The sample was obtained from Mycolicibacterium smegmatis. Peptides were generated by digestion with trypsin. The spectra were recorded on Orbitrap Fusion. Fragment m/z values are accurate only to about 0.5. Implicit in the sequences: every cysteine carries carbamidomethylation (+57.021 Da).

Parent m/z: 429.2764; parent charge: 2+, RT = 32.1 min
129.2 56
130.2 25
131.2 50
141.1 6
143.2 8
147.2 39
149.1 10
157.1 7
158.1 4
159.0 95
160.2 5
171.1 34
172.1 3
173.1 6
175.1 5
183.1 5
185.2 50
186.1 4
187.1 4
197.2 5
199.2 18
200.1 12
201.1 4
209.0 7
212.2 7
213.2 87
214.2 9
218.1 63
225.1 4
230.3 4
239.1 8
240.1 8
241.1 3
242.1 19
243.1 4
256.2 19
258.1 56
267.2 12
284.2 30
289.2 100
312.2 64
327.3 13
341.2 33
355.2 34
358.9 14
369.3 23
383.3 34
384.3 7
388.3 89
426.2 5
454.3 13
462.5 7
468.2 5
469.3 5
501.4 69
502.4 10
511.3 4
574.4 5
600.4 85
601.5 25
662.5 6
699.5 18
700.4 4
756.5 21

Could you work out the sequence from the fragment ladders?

Since the precursor at m/z 429.2764 has charge 2+, its neutral mass is 856.538 Da.

y ladder (C-terminus first), start = water + proton (19.018):
y1 147.2: +128.2 = K/Q
y2 218.1: +70.9 = A
y3 289.2: +71.1 = A
y4 388.3: +99.1 = V
y5 501.4: +113.1 = L/I
y6 600.4: +99.0 = V
y7 699.5: +99.1 = V
y8 756.5: +57.0 = G
Last y ion to MH+: 101.0 = T

The b-ion series, read from the N-terminus, with a start of 1.007 (one proton):
b2 159.0: +158.0 = perhaps A + S, or G + T (order unknown)
b3 258.1: +99.1 = V

With a calculated mass of 856.538 Da, TGVVIVAAK is the matched peptide. Note that the steps do not separate L from I or K from Q.

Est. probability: 99%
Peak identities:
129.2 y1-H2O
131.2 a2
141.1 b2-H2O
147.2 y1
159.0 b2
218.1 y2
240.1 b3-H2O
258.1 b3
289.2 y3
388.3 y4
501.4 y5
502.4 y5 13C
600.4 y6
601.5 y6 13C
699.5 y7
700.4 y7 13C
756.5 y8